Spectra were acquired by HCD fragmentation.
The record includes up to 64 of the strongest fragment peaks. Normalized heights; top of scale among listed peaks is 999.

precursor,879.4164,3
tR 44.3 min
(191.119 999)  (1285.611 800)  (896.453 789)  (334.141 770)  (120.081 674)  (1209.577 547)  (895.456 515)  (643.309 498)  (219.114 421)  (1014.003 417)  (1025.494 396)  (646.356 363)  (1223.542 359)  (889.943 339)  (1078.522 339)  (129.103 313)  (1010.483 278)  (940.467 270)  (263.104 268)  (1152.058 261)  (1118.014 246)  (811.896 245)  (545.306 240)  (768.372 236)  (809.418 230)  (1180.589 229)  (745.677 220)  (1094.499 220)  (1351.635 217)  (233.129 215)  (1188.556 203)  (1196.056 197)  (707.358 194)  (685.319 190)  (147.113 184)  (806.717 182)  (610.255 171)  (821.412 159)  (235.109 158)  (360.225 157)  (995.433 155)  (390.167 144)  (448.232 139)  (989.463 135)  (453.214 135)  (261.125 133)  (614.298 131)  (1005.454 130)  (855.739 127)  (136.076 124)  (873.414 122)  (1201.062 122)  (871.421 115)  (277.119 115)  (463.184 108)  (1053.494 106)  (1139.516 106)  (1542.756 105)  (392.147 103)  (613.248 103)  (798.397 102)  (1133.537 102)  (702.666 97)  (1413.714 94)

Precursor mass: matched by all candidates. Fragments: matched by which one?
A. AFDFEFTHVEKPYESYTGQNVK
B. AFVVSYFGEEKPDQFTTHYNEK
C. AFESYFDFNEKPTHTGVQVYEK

Best fit: A
Matching b and y ions: 27 for A, 4 for B and 3 for C.

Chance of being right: 0.99
What each peak is:
191.12 → a2
1285.61 → y11
896.45 → y8
334.14 → b3
120.08 → Imm-F
1209.58 → y20^2+
643.31 → y11^2+
219.11 → b2
1014.00 → y17^2+
1025.49 → y9
646.36 → y6
1223.54 → b10
889.94 → y15^2+
1078.52 → y18^2+
129.10 → y1-H2O
940.47 → y16^2+
263.10 → internal-FD
1152.06 → y19^2+
545.31 → y5
768.37 → y19^3+
809.42 → y7
1094.50 → b9
1351.64 → b11
233.13 → internal-PY-CO
1188.56 → y10
707.36 → y12^2+
147.11 → y1
806.72 → y20^3+
610.26 → b5
821.41 → y14^2+
235.11 → internal-FD-CO
360.23 → y3
995.43 → b8
390.17 → internal-PYE
261.13 → internal-PY
855.74 → y21^3+
136.08 → Imm-Y
873.41 → precursor-H2O^3+
1201.06 → y20-NH3^2+
277.12 → internal-FE
1542.76 → y13
392.15 → internal-DFE
1413.71 → y12